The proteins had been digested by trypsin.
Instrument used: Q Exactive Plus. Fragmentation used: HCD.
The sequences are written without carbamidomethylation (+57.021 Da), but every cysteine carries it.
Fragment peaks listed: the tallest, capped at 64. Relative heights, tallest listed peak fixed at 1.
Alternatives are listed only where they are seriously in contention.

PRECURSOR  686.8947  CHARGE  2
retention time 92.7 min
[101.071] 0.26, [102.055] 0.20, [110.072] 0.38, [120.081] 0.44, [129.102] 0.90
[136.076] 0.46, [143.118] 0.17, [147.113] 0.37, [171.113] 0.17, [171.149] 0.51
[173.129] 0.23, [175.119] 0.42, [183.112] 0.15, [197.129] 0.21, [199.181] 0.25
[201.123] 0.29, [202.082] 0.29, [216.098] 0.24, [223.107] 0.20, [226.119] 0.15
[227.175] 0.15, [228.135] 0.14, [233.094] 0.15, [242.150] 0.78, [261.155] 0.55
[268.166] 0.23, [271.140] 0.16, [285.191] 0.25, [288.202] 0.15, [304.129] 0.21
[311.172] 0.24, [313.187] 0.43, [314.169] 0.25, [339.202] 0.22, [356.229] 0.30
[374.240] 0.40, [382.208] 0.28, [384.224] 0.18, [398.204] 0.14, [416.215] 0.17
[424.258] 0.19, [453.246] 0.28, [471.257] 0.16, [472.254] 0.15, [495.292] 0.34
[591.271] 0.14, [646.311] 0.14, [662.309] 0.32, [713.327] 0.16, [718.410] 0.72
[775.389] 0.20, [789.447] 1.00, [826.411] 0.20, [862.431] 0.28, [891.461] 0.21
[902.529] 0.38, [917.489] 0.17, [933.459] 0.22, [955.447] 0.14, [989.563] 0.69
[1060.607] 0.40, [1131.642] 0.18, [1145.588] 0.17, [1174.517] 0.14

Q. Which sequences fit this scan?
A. AGLAASIAGSSIINK
Estimated confidence: almost certain, 99%

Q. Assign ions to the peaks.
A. 101.071 is a2, 129.102 is y1-H2O, 147.113 is y1, 216.098 is int. AGS, 242.150 is b3, 261.155 is y2, 285.191 is a4, 313.187 is b4, 356.229 is y3-H2O, 374.240 is y3, 384.224 is b5, 453.246 is b6-H2O, 471.257 is b6, 718.410 is y7, 789.447 is y8, 902.529 is y9, 989.563 is y10, 1060.607 is y11, 1131.642 is y12

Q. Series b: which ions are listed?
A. b3, b4, b5 and b6.

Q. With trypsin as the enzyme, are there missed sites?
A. It has none.

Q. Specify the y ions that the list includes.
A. y1, y2, y3, y7, y8, y9, y10, y11 and y12.